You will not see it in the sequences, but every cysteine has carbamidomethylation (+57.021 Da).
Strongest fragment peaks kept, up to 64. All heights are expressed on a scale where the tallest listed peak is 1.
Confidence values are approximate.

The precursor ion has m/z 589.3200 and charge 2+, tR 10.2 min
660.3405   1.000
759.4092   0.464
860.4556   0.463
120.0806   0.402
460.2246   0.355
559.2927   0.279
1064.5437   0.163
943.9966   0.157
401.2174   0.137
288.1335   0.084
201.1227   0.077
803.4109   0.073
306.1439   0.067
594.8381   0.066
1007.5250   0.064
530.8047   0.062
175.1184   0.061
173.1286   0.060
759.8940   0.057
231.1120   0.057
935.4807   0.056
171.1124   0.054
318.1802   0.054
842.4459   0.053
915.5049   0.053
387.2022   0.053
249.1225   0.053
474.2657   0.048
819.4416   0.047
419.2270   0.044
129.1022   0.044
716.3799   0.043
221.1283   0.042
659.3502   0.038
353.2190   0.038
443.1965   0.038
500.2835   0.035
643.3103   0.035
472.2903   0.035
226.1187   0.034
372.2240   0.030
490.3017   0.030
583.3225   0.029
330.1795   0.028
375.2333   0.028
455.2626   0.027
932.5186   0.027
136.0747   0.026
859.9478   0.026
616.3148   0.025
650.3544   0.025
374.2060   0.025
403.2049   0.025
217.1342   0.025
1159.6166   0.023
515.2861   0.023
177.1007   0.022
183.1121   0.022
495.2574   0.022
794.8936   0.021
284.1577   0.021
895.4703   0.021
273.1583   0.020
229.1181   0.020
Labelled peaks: 175.1184 y1 +R; 403.2049 y3 +NN; 460.2246 y4 +G; 559.2927 y5 +V; 660.3405 y6 +T; 759.4092 y7 +V; 860.4556 y8 +T; 1007.5250 y9 +F; 1064.5437 y10 +G; 171.1124 b2 +LG; 318.1802 b3 +F; 419.2270 b4 +T; 443.1965 y4-NH3; 643.3103 y6-NH3; 842.4459 y8-H2O; 495.2574 y9-H2O++; 401.2174 b4-H2O; 500.2835 b5-H2O; 173.1286 int TV-CO; 183.1121 int TV-H2O; 201.1227 int TV; 221.1283 int FT-CO; 231.1120 int FT-H2O; 249.1225 int FT; 288.1335 int GFT-H2O; 306.1439 int GFT; 120.0806 immonium F
Proposed peptides: {"LGFTVTVGNNR": 0.99}
Mods: none
Formula: C51H84N16O16
Precursor error: +0.3 ppm
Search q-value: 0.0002
Observed mass: 1176.625 Da
Residues whose order the peaks leave open: none

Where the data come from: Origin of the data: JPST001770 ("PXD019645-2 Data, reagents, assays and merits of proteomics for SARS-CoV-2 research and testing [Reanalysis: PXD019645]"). Digestion was done with trypsin. Run on Orbitrap Fusion Lumos.